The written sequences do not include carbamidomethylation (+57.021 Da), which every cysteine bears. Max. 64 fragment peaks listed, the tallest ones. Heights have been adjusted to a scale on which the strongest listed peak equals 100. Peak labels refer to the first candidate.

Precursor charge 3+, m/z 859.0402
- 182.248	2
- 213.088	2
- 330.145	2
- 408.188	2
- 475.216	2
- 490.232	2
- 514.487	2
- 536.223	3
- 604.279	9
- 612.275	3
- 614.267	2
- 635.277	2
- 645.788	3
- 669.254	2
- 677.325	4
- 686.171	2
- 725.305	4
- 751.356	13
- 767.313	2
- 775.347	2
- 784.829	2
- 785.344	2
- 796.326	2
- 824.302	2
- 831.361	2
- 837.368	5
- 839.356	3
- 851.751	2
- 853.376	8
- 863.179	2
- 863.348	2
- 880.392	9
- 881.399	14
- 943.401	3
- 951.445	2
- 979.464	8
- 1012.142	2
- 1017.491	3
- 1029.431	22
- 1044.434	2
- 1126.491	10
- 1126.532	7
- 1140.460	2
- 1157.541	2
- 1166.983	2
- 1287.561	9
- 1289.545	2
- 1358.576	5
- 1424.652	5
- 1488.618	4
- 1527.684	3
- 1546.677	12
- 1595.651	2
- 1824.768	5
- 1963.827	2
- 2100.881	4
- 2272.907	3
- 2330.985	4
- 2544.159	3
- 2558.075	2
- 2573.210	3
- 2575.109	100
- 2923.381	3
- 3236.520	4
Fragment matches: 475.216 b4, 490.232 y7^2, 604.279 y4, 612.275 b5, 635.277 y9-17^2, 725.305 b12^2, 751.356 y5, 831.361 y12^2, 839.356 b14-18^2, 853.376 parent-17^3, 880.392 y6, 979.464 y7, 1029.431 b9, 1126.491 b10, 1126.532 y8, 1289.545 b11, 1546.677 y11, 1824.768 b15, 1963.827 y15, 2100.881 y16, 2330.985 y18, 2575.109 parent
Putative peptide: MITEHTSNDPYCFVEFYEHR 99%
Theoretical neutral mass: 2574.0944 Da; Precursor error: +1.7 ppm; Backbone bonds with an ion: 12 of 19; From protein: Nucleolysin TIAR (TIAL1, Q01085); Measured neutral mass: 2574.099 Da

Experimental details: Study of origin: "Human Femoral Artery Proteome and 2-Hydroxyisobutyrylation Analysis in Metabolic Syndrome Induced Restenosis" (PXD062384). Sample organism: Homo sapiens. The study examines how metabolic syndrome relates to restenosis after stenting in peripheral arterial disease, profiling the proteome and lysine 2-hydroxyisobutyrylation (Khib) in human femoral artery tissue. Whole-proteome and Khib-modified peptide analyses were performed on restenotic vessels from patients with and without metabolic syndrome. Peptides were generated by digestion with trypsin. MS instrument: timsTOF Pro. These are deconvoluted peaks, so an ion of higher charge, the precursor included, can appear at its 1+ m/z.